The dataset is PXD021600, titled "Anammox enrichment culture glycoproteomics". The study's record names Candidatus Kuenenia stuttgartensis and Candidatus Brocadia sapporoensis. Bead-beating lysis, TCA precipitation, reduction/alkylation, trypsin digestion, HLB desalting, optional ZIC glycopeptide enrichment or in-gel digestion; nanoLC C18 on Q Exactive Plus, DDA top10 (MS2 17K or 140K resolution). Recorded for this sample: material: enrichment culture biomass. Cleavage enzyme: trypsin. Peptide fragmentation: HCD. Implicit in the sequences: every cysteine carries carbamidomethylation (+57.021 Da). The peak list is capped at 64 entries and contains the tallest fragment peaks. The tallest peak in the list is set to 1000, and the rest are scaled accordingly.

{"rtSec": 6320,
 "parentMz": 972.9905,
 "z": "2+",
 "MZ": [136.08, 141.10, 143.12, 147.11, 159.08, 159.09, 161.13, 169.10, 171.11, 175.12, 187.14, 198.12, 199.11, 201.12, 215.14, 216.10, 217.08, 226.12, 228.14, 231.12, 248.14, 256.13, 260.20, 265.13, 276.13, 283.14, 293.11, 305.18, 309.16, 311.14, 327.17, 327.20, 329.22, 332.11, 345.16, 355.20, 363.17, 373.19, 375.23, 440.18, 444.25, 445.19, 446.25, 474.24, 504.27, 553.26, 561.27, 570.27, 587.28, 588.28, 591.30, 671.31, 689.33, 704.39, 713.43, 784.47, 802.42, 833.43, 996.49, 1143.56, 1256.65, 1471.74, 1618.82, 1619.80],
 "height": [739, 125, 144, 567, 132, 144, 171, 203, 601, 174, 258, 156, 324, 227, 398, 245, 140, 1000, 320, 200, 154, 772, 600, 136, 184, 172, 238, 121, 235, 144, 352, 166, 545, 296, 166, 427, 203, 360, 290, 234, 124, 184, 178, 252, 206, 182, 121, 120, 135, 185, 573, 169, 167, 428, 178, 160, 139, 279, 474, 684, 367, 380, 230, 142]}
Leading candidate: TPQFSQIFYELSEDLK
Chance of being right: 0.99
Mods: none
Calculated mass: 1943.9517 Da
Mass error: +7.6 ppm
Matched intensity: 67%
Backbone bonds with an ion: 14 of 15
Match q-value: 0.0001
Protein match: Serine-pyruvate aminotransferase (aspAT, Q1PXR8)
Residues: 31-46
Observed mass: 1943.966 Da
Order not shown by the fragments: T1-P2
Fragment annotation:
147.11 y1
260.20 y2
375.23 y3
504.27 y4
591.30 y5
704.39 y6
833.43 y7
996.49 y8
1143.56 y9
1256.65 y10
1471.74 y12
1618.82 y13
199.11 b2
327.17 b3
561.27 b5
689.33 b6
802.42 b7
309.16 b3-H2O
671.31 b6-H2O
171.11 a2
198.12 int. PQ-CO
201.12 int. LS
216.10 int. SQ
217.08 int. SE
226.12 int. PQ
248.14 int. QF-CO
276.13 int. QF
283.14 int. FY-CO
293.11 int. YE
311.14 int. FY
332.11 int. SED
345.16 int. QFS-H2O
363.17 int. QFS
373.19 int. PQF
445.19 int. LSED
553.26 int. IFYE
588.28 int. PQFSQ
136.08 imm(Y)